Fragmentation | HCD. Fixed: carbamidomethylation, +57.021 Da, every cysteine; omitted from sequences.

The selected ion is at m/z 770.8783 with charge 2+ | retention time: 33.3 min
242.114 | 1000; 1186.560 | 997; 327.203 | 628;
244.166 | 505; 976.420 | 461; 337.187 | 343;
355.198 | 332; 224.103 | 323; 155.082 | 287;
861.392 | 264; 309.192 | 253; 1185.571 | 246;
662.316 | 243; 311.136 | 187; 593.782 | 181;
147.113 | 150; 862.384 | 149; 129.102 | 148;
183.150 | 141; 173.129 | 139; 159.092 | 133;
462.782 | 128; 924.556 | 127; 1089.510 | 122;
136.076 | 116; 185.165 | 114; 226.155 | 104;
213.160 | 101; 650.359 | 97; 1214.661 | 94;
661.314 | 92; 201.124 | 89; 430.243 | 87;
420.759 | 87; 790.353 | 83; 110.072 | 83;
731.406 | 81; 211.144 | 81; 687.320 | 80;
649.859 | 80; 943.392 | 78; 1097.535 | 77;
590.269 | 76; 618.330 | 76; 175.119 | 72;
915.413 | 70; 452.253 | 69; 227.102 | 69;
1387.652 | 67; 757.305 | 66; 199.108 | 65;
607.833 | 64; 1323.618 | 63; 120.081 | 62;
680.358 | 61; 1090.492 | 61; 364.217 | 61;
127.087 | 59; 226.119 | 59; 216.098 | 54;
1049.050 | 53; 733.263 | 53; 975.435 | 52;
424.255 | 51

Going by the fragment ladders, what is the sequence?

The 2+ precursor at m/z 770.8783 corresponds to a neutral mass of 1539.742 Da.

y ladder as read from the C-terminus, with water plus a proton (19.018) as the base:
y1 147.113: +128.095 = K
y2 244.166: +97.053 = P
y3 430.243: +186.077 = W
y5 661.314: +231.071 = a gap that could be A + C(+57.02)
y6 790.353: +129.039 = E
y7 861.392: +71.039 = A
y8 976.420: +115.028 = perhaps D
y9 1089.510: +113.090 = L/I
y10 1186.560: +97.050 = P
Subtract the last y ion from the whole peptide (MH+): 354.19 = a gap, left open

b ladder, read from the N-terminal end, beginning with a proton (1.007):
b2 155.082: +154.075 = a gap that could be G + P
b3 242.114: +87.032 = S
b4 355.198: +113.084 = L/I
b5 452.253: +97.055 = P
b7 680.358: +228.105 = a gap that could be D + L/I, or E + V, or M + P, or N + N

These steps get as far as [gap 154.075]SLPL[gap 115.028]AE[gap 231.071]WPK, leaving the gaps open. I and L are not distinguished.

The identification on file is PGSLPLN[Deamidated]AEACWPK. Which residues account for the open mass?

PG weighs 154.074, for the gap of 154.075.
N[Deamidated] weighs 115.027, for the gap of 115.028.
AC[Carbamidomethyl] weighs 231.068, for the gap of 231.071.
Total: 1539.739 Da calculated, 1539.742 Da from the precursor.

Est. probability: 99%
Labelled peaks:
* 242.114 = b(3)
* 1186.560 = y(10)
* 327.203 = a(4)
* 244.166 = y(2)
* 976.420 = y(8)
* 337.187 = b(4)-H2O
* 355.198 = b(4)
* 224.103 = b(3)-H2O
* 155.082 = b(2)
* 861.392 = y(7)
* 593.782 = y(10)++
* 147.113 = y(1)
* 129.102 = y(1)-H2O
* 183.150 = int(LP-CO)
* 173.129 = int(SL-CO)
* 159.092 = imm(W)
* 1089.510 = y(9)
* 226.155 = y(2)-H2O
* 661.314 = y(5)
* 201.124 = int(SL)
* 430.243 = y(3)
* 790.353 = y(6)
* 211.144 = int(LP)
* 452.253 = b(5)
* 680.358 = b(7)
* 127.087 = a(2)
* 424.255 = a(5)